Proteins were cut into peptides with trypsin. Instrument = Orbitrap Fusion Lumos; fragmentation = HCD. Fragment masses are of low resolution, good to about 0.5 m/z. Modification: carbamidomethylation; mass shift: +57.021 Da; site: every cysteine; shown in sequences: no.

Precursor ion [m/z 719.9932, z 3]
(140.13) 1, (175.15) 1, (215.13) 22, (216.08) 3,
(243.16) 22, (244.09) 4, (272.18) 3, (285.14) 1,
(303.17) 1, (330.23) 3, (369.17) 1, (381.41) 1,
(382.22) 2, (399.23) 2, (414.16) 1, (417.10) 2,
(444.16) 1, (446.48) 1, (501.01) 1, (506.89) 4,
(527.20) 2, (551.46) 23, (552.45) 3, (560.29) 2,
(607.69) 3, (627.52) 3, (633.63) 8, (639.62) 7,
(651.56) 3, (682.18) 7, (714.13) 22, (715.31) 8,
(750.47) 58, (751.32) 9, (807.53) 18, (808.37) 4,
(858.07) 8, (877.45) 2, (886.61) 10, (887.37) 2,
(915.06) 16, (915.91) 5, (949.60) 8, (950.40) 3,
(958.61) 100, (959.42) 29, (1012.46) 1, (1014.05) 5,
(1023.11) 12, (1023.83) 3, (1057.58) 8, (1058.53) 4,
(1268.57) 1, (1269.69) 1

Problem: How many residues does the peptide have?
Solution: 21 amino acid residues.

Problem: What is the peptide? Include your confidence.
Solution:
* LESGGTNPTSSDSYSDRASAR [0.99]

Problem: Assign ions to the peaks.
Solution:
560.29,y5
506.89,y9^2
607.69,y11^2
651.56,y12^2
750.47,y14^2
807.53,y15^2
858.07,y16^2
886.61,y17^2
915.06,y18^2
958.61,y19^2
639.62,y19^3
1023.11,y20^2
243.16,b2
330.23,b3
877.45,y17-H2O^2
949.60,y19-H2O^2
1014.05,y20-H2O^2
215.13,a2
714.13,prec-H2O^3

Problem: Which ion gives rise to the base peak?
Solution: m/z 958.61 is due to y19^2, that is, the last 19 residues (SGGTNPTSSDSYSDRASAR), charge 2+.

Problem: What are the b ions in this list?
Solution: b2 and b3.

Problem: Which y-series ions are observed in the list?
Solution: y5, y9, y11, y12, y14, y15, y16, y17, y18, y19 and y20.